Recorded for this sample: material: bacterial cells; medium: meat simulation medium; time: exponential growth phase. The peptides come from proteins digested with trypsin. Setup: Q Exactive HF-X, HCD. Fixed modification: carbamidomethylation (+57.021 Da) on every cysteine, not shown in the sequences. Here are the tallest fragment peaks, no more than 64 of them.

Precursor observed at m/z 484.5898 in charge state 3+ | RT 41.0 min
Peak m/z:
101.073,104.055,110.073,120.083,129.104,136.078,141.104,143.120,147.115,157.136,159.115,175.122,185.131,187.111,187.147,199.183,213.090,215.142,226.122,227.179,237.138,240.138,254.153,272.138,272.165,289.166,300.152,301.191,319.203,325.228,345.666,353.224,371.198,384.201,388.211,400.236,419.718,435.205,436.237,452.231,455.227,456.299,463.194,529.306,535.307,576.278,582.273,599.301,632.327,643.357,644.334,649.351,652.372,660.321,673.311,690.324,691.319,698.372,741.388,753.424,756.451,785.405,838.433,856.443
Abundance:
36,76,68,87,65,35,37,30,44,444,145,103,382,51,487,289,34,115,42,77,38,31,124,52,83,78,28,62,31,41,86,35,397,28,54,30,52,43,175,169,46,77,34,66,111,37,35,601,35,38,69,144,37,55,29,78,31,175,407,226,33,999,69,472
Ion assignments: 175.122 y1 +R | 289.166 y2 +N | 436.237 y3 +F | 535.307 y4 +V | 649.351 y5 +N | 463.194 b4 | 576.278 b5 +L | 690.324 b6 +N | 345.666 b6^2 | 272.138 y2-NH3 | 632.327 y5-NH3 | 785.405 b7-H2O | 104.055 M immonium | 110.073 H immonium | 120.083 F immonium
Interpretation: MGHHLNINVFNR 0.90
Theoretical neutral mass: 1450.7252 Da
Error: +15.4 ppm
Stretches of unproven order: M1-H4
Likely co-fragmented peptide: IASVFYNR [z=2] - 185.131 b2 | 272.165 b3 | 452.231 y3 | 599.301 y4 | 698.372 y5 | 856.443 y7